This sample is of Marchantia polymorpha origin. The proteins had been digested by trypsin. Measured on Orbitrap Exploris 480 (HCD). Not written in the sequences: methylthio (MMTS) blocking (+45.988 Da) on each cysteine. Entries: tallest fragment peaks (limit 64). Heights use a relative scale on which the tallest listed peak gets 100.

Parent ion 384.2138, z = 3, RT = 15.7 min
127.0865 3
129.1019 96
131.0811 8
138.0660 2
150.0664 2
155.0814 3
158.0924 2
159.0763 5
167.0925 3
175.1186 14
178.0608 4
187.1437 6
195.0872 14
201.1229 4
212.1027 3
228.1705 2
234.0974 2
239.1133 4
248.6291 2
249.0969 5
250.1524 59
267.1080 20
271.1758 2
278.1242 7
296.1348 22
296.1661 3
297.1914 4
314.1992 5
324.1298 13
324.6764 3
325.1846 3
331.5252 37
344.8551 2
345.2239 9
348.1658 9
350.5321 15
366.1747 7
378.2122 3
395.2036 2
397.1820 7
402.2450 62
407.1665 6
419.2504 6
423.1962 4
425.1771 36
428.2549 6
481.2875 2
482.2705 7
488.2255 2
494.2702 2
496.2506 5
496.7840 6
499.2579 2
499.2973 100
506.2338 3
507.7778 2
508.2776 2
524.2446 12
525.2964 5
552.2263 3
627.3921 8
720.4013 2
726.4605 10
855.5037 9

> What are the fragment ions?
175.1186 (y1), 345.2239 (y3), 402.2450 (y4), 499.2973 (y5), 250.1524 (y5(2+)), 627.3921 (y6), 314.1992 (y6(2+)), 726.4605 (y7), 855.5037 (y8), 428.2549 (y8(2+)), 496.7840 (y9(2+)), 331.5252 (y9(3+)), 525.2964 (y10(2+)), 350.5321 (y10(3+)), 159.0763 (b2), 296.1348 (b3), 425.1771 (b4), 524.2446 (b5), 158.0924 (y1-NH3), 271.1758 (y2-NH3), 482.2705 (y5-NH3), 419.2504 (y8-H2O(2+)), 278.1242 (b3-H2O), 407.1665 (b4-H2O), 506.2338 (b5-H2O), 131.0811 (a2), 397.1820 (a4), 496.2506 (a5), 378.2122 (precursor-H2O(3+)), 127.0865 (int PG-CO), 155.0814 (int PG), 167.0925 (int GH-CO), 195.0872 (int GH), 212.1027 (int PGG), 228.1705 (int VK), 239.1133 (int HE-CO), 249.0969 (int HE-H2O), 267.1080 (int HE), 324.1298 (int GHE), 325.1846 (int PGGI), 348.1658 (int HEV-H2O), 366.1747 (int HEV), 423.1962 (int GHEV), 494.2702 (int HEVK)

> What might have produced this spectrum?
- TGHEVKPGGIR - 99%